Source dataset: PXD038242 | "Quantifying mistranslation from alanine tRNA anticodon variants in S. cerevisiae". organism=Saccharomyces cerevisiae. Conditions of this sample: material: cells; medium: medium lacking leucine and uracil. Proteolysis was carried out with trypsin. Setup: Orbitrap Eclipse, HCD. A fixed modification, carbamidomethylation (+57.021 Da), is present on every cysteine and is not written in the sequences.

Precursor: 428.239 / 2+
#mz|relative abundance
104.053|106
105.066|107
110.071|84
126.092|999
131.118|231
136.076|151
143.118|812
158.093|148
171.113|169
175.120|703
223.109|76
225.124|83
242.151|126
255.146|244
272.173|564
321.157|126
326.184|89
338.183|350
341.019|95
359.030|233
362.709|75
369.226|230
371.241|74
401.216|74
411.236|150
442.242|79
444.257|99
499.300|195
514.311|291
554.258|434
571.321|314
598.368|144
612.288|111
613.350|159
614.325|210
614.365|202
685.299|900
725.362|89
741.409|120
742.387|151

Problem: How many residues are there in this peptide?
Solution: Peptide length = 7 residues.

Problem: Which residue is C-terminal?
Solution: Arginine [R].

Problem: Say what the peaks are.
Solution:
175.120,y(1) +R
272.173,y(2) +P
499.300,y(4) +LN
614.325,y(5) +D
742.387,y(6) +Q
242.151,b(2) +IQ
158.093,y(1)-NH3
255.146,y(2)-NH3
725.362,y(6)-NH3
225.124,b(2)-NH3

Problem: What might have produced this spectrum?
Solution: IQDLNPR
Probability correct: 99%
Competing matches: none close

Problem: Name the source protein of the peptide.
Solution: DNA damage tolerance protein RHC31 (AOS1, Q06624), residues 96 to 102.

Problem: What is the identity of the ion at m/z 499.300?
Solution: The peak at m/z 499.300 is the ion y(4), which here means the last 4 residues (LNPR), charge 1+.

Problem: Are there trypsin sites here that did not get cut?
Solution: The peptide contains none.